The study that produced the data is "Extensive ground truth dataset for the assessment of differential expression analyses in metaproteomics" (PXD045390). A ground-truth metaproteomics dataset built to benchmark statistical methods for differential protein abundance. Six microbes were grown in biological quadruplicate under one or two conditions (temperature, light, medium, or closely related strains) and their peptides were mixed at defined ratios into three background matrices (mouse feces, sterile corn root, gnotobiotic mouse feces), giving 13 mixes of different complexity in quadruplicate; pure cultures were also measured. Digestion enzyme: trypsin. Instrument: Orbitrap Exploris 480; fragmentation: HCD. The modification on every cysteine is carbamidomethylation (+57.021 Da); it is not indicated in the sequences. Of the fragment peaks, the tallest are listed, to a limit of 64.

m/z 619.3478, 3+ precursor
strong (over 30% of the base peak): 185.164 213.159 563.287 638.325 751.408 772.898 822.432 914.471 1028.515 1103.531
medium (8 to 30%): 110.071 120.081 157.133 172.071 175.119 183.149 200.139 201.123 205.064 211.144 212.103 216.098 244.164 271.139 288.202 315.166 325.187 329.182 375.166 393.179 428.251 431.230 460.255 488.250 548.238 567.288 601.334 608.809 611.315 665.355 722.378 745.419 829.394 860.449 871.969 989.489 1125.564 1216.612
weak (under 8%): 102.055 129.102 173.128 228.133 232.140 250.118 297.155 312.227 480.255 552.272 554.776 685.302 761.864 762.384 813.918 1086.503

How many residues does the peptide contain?
Number of residues: 16.

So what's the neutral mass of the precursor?
1855.022 Da, i.e. (m/z − 1.00728) × 3.

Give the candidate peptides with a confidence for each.
IVVTNLLNEDAEKEIR
Estimated probability: 0.90

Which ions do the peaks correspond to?
imm. E (102.055); y(1) (175.119); a(2) (185.164); b(2) (213.159); y(2) (288.202); int. VTN-H2O (297.155); b(3) (312.227); int. VTN (315.166); y(5)-NH3^2 (329.182); int. VTNL (428.251); y(9)^2 (552.272); y(10)^2 (608.809); y(11)^2 (665.355); y(12)^2 (722.378); y(6) (745.419); y(13)^2 (772.898); y(14)-NH3^2 (813.918); y(14)^2 (822.432); y(7) (860.449); y(15)^2 (871.969); y(8) (989.489); y(9)-NH3 (1086.503); y(9) (1103.531); y(10) (1216.612)
Looks chimeric with: LPNYLASTGFR, charge 2, m/z 619.83; its peaks: b(2) (211.144); b(3) (325.187); y(4) (480.255); b(4) (488.250); y(5) (567.288); b(5) (601.334); y(6) (638.325); y(7) (751.408); y(8) (914.471); y(9) (1028.515); y(10) (1125.564)